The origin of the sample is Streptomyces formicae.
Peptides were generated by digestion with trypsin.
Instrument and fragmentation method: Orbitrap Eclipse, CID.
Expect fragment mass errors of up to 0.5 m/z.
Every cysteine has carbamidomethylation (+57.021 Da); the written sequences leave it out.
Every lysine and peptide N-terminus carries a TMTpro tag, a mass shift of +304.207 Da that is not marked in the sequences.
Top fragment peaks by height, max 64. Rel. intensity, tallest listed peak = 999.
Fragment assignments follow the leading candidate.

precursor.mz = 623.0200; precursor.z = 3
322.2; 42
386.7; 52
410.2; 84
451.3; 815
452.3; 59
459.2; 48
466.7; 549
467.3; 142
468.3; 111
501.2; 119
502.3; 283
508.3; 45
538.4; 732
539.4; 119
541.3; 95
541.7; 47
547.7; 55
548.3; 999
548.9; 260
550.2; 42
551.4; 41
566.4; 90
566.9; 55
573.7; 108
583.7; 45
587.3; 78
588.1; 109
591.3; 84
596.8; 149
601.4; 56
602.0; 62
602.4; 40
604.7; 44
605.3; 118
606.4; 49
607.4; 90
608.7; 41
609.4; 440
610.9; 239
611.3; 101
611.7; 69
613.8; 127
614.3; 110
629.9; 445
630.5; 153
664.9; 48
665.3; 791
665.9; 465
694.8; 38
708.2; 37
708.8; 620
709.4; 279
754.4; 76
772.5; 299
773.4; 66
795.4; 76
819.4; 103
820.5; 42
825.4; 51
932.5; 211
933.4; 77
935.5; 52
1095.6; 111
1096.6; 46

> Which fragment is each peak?
y_1 = 451.3, y_2 = 538.4, y_3 = 609.4, y_4 = 772.5, y_4++ = 386.7, y_5 = 935.5, b_5 = 819.4, b_5++ = 410.2, b_6 = 932.5, b_6++ = 466.7, b_7 = 1095.6, b_8++ = 629.9, b_9++ = 665.3, b_10++ = 708.8, y_3-H2O = 591.3, y_4-H2O = 754.4, b_7++ or a_3 = 548.3, y_1 M+1 = 452.3, y_2 M+1 = 539.4, y_4 M+1 = 773.4, b_5 M+1 = 820.5, b_6 M+1 = 933.4, b_7 M+1 = 1096.6

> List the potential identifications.
ATVDQLYYASK (prob. 0.99)

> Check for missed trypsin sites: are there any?
It has none.